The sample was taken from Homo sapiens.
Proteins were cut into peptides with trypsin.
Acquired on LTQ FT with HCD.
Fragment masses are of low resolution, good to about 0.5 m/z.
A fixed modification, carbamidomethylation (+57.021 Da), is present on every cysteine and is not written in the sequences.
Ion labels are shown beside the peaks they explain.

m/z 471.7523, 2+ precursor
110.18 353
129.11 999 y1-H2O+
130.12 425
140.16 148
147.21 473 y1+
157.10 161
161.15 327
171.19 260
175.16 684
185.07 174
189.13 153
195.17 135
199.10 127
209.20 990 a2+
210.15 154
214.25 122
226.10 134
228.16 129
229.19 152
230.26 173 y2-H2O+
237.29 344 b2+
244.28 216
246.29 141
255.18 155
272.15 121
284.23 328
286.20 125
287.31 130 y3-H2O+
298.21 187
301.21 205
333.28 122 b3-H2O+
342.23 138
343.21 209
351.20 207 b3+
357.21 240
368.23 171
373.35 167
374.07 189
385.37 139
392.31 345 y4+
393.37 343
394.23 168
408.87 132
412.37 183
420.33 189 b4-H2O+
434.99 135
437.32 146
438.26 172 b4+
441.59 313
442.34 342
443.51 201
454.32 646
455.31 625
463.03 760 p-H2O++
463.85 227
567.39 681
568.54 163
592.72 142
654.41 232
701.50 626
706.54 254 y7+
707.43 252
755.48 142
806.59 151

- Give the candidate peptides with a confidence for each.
  HVNSISGTK
Reliability: 98%

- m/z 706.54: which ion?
  The signal at m/z 706.54 corresponds to y7+, namely the last 7 residues (NSISGTK), charge 1+.

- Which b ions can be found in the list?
  b2, b3 and b4.

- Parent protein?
  Adenomatous polyposis coli protein (APC, P25054), residues 2591 to 2599.